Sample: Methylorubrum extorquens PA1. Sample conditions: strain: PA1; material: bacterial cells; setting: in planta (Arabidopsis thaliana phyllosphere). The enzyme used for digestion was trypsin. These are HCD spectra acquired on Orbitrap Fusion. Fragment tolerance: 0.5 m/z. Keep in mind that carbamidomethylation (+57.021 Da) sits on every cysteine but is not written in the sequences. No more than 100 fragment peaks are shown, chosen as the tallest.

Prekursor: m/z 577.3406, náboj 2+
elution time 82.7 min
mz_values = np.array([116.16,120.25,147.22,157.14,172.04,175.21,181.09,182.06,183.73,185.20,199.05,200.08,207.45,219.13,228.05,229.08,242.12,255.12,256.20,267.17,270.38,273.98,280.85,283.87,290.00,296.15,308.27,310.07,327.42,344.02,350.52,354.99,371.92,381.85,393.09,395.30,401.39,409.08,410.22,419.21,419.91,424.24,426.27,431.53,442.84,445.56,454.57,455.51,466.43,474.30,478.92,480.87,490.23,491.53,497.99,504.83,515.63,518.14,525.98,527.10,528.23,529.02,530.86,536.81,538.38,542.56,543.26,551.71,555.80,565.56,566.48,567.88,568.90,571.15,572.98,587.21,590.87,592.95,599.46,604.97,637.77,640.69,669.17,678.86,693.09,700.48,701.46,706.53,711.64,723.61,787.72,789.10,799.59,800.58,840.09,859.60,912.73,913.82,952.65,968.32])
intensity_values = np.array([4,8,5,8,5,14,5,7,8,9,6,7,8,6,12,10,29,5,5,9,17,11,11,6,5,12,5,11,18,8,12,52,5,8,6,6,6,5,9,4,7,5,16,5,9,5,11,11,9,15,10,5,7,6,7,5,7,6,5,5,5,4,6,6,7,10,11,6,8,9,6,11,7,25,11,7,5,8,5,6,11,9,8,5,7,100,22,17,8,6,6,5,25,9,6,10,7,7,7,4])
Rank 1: GALLVPEWLR - 0.99
Modified residues: none; Chemical formula: C55H88N14O13; Theoretical neutral mass: 1152.6655 Da; Precursor mass error: +1.0 ppm; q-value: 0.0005; Measured neutral mass: 1152.667 Da; Residues the ladder does not order: G1-L3, P6-E7, W8-L9
Ion assignments:
157.14,y1-H2O
175.21,y1
242.12,b3
270.38,y2-H2O
327.42,a4
354.99,b4
454.57,b5
474.30,y3
700.48,y5
701.46,y5 isotope
799.59,y6
800.58,y6 isotope
912.73,y7